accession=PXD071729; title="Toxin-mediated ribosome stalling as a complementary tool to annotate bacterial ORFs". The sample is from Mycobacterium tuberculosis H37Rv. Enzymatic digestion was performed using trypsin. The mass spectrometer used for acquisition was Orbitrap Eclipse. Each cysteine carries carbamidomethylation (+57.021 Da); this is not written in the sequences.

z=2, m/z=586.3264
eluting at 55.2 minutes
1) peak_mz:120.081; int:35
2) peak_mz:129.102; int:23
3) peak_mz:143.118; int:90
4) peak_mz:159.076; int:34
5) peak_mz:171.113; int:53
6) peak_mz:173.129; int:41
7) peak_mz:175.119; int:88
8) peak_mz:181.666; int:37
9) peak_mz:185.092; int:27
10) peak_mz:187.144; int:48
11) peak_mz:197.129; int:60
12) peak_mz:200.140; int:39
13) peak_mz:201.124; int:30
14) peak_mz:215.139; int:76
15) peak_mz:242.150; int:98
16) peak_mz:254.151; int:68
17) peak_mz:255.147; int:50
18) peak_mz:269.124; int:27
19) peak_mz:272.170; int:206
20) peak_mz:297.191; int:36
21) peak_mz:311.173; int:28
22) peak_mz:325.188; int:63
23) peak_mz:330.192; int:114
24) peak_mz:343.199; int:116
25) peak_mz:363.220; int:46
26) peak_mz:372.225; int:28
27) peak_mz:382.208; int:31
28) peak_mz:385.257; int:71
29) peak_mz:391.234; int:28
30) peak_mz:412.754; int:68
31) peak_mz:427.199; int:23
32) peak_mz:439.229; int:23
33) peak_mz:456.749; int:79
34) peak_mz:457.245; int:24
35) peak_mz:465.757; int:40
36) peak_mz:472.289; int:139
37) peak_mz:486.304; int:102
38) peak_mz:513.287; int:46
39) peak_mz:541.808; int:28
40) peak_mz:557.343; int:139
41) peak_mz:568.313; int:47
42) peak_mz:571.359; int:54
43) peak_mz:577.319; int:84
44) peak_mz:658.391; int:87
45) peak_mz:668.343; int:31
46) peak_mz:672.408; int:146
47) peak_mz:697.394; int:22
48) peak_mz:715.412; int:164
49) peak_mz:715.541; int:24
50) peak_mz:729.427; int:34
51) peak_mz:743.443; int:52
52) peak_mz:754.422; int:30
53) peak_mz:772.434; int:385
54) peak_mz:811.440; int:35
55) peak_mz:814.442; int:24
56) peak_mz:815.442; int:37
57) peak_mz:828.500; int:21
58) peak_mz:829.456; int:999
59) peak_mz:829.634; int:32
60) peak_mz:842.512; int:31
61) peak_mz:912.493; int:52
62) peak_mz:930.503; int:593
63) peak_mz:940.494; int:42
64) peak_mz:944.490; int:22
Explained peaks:
mz,ion
175.119,y1
272.170,y2
385.257,y3
486.304,y4
557.343,y5
658.391,y6
715.412,y7
772.434,y8
829.456,y9
930.503,y10
465.757,y10^2
242.150,b3
343.199,b4
457.245,b6
255.147,y2-NH3
697.394,y7-H2O
754.422,y8-H2O
811.440,y9-H2O
912.493,y10-H2O
456.749,y10-H2O^2
513.287,y11-H2O^2
541.808,y12-H2O^2
325.188,b4-H2O
382.208,b5-H2O
439.229,b6-H2O
668.343,b9-H2O
577.319,precursor-H2O^2
143.118,internal-GL-CO
159.076,internal-TG
171.113,internal-GL
187.144,internal-LT-CO
197.129,internal-LT-H2O
215.139,internal-LT
ID: AGLTGGGTATLPR
Assignment confidence: 0.99
Mods: none | Formula: C49H86N16O17 | Theoretical neutral mass: 1170.6357 Da | Mass error: +2.2 ppm | Intensity explained: 74% | Cleavages seen: 10 of 12 | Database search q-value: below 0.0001 | Measured neutral mass: 1170.638 Da